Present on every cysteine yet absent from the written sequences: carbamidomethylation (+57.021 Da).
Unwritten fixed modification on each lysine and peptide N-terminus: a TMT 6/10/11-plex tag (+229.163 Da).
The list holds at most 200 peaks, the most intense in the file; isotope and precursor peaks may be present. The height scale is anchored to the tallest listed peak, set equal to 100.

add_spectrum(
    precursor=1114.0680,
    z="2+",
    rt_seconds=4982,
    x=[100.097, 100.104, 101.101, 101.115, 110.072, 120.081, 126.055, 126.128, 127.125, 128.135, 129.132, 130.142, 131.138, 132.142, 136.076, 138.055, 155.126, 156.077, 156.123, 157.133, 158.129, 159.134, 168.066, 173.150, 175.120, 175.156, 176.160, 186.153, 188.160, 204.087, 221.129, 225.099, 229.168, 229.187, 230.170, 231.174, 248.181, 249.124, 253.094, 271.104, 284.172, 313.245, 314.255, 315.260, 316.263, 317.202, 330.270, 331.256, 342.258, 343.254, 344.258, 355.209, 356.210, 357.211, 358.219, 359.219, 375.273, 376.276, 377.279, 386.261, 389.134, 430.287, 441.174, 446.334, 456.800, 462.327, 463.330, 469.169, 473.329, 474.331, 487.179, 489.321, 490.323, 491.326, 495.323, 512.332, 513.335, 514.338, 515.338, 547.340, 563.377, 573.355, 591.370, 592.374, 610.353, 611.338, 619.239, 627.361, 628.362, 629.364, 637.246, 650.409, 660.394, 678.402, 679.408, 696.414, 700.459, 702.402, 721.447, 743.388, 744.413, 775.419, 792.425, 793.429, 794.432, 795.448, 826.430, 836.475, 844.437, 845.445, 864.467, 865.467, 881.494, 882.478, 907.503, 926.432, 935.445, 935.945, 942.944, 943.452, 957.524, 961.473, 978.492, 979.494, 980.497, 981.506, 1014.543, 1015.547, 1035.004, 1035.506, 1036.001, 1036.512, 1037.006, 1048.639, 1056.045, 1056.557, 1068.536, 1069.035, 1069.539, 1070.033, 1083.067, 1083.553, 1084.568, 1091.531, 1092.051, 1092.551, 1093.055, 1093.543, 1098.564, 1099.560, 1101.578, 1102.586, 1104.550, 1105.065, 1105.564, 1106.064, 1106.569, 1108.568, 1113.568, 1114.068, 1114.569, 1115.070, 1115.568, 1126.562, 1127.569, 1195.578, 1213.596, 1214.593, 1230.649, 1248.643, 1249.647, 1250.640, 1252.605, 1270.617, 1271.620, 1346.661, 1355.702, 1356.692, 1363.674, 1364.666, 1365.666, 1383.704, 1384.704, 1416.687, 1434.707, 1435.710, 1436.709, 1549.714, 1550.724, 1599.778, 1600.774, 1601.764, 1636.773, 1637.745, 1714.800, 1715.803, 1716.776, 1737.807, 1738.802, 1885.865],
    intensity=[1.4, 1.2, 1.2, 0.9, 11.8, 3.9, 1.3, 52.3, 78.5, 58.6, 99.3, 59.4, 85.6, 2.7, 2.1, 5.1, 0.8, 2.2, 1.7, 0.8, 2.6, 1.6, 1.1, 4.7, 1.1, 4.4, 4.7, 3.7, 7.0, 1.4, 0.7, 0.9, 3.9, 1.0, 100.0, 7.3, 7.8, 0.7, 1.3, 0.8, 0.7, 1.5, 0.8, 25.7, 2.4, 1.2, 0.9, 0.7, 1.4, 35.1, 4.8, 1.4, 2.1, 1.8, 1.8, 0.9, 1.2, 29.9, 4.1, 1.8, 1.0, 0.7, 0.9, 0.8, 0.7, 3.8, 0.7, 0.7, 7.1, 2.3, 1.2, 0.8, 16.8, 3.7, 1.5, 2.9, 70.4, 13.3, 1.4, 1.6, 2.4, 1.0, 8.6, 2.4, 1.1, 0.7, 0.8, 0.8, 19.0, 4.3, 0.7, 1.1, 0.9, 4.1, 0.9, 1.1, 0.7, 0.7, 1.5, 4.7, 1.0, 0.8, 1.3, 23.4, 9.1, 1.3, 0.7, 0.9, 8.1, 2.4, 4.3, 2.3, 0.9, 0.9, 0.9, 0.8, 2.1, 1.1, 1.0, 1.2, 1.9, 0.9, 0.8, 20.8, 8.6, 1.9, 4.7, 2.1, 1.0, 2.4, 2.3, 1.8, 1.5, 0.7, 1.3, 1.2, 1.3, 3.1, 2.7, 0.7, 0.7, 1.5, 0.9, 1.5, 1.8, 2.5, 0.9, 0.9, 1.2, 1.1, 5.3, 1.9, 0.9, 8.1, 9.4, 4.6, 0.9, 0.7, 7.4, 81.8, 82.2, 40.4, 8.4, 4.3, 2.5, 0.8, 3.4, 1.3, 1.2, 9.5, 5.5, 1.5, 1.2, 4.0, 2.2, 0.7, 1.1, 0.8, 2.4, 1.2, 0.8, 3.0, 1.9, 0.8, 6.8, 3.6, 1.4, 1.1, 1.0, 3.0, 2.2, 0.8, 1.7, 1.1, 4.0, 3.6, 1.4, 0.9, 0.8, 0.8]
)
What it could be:
  IFTSDADFSGITDDHK (99%)
Precursor mass error: +0.2 ppm; Precursor neutral mass: 2226.121 Da; Stretches of unproven order: none
Peak annotations: 110.072 [Imm-H], 120.081 [Imm-F], 126.128 [reporter ion], 127.125 [reporter ion], 128.135 [reporter ion], 129.132 [reporter ion], 130.142 [reporter ion], 131.138 [reporter ion], 132.142 [reporter ion iso1], 221.129 [FT-28 internal], 225.099 [DH-28 internal], 230.170 [cleaved tag], 231.174 [cleaved tag iso1], 249.124 [FT internal], 253.094 [DH internal], 315.260 [a1], 316.263 [a1 iso1], 343.254 [b1], 344.258 [b1 iso1], 376.276 [y1], 377.279 [y1 iso1], 389.134 [SDAD internal], 462.327 [a2], 463.330 [a2 iso1], 469.169 [TDDH internal], 490.323 [b2], 491.326 [b2 iso1], 495.323 [y2-18], 513.335 [y2], 514.338 [y2 iso1], 515.338 [y2 iso2], 563.377 [a3], 573.355 [b3-18], 591.370 [b3], 592.374 [b3 iso1], 610.353 [y3-18], 611.338 [y3-17], 628.362 [y3], 629.364 [y3 iso1], 650.409 [a4], 660.394 [b4-18], 678.402 [b4], 679.408 [b4 iso1], 743.388 [y4], 775.419 [b5-18], 793.429 [b5], 794.432 [b5 iso1], 826.430 [y5-18], 836.475 [a6], 844.437 [y5], 845.445 [y5 iso1], 864.467 [b6], 865.467 [b6 iso1], 926.432 [b15^2], 942.944 [y15^2], 943.452 [y15^2 iso1], 957.524 [y6], 979.494 [b7], 980.497 [b7 iso1], 981.506 [b7 iso2], 1014.543 [y7], 1015.547 [y7 iso1], 1098.564 [a8], 1099.560 [a8 iso1], 1101.578 [y8], 1102.586 [y8 iso1], 1105.065 [precursor-18^2], 1105.564 [precursor-18^2 iso1], 1106.064 [precursor-18^2 iso2], 1106.569 [precursor-18^2 iso3], 1114.068 [precursor^2], 1114.569 [precursor^2 iso1], 1115.070 [precursor^2 iso2], 1115.568 [precursor^2 iso3], 1126.562 [b8], 1127.569 [b8 iso1], 1195.578 [b9-18], 1213.596 [b9], 1214.593 [b9 iso1], 1248.643 [y9], 1249.647 [y9 iso1], 1250.640 [y9 iso2], 1252.605 [b10-18], 1270.617 [b10], 1271.620 [b10 iso1], 1355.702 [a11], 1363.674 [y10], 1364.666 [y10 iso1], 1365.666 [y10 iso2], 1383.704 [b11], 1384.704 [b11 iso1], 1416.687 [y11-18], 1434.707 [y11], 1435.710 [y11 iso1], 1436.709 [y11 iso2], 1599.778 [b13], 1600.774 [b13 iso1], 1601.764 [b13 iso2], 1636.773 [y13], 1714.800 [b14], 1715.803 [b14 iso1], 1737.807 [y14], 1738.802 [y14 iso1]

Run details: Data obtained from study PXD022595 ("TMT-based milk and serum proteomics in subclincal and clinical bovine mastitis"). Derived from Bos taurus. Sample details: material: serum. Peptides were generated by digestion with trypsin. Data were collected on Q Exactive.